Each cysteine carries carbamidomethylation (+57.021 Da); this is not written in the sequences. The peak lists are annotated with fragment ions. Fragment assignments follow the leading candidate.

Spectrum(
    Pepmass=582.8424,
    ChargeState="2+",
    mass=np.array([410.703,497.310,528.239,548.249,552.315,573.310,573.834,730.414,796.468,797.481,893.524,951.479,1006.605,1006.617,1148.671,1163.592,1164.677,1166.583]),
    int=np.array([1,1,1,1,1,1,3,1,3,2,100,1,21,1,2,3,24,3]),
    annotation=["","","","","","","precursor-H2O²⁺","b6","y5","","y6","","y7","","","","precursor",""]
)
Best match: ASLPK[hydroxyisobutyryl]FFIR (prob. 80%) / something else (prob. 20%)
Neutral mass: 1163.670 Da

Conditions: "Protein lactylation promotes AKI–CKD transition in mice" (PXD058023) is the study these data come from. Organism of origin: Mus musculus. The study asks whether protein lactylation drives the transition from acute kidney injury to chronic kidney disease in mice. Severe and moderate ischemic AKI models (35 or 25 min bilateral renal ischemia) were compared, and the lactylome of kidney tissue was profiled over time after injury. Conditions of this sample: material: kidney. enzyme=trypsin. MS used: timsTOF Pro. Peaks come from MaxQuant's processed lists, in which most multiply charged fragments are given as 1+.